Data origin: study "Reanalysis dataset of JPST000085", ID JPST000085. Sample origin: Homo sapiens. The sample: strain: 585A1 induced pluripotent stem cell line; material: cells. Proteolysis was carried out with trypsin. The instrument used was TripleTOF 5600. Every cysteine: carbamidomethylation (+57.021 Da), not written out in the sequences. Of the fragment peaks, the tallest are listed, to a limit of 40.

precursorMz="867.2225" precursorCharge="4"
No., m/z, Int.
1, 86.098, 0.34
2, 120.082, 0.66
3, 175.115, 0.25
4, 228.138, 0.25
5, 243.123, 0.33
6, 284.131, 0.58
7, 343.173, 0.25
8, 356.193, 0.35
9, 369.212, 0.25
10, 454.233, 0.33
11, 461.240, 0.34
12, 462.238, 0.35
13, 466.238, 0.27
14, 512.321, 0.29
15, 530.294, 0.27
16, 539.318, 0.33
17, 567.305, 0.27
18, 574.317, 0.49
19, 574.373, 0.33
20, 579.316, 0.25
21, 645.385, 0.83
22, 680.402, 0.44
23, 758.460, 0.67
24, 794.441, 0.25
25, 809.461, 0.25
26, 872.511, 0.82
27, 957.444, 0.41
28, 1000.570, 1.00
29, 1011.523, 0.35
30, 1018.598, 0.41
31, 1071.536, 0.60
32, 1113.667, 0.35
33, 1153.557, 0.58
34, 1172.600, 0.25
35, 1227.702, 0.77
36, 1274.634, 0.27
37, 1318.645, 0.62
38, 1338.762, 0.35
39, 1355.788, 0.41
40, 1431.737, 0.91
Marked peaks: imm. L/I (86.098) | imm. F (120.082) | NL internal (228.138) | y3-NH3 (343.173) | LQN internal (356.193) | PADIG internal (454.233) | y4 (461.240) | y6 (645.385) | y7 (758.460) | y8 (872.511) | b8 (957.444) | y9 (1000.570) | y10 (1113.667) | b10-H2O (1153.557) | y11 (1227.702) | b11 (1318.645) | b12 (1431.737)
Match: YLDLSHNNLTFLPADIGLLQNLQNLAITANR
How sure: highly likely
Next best: -
Modified residues: none
Mass error: +5.6 ppm
Intensity explained: 55%
Bonds covered: 10 of 30
Observed mass: 3464.861 Da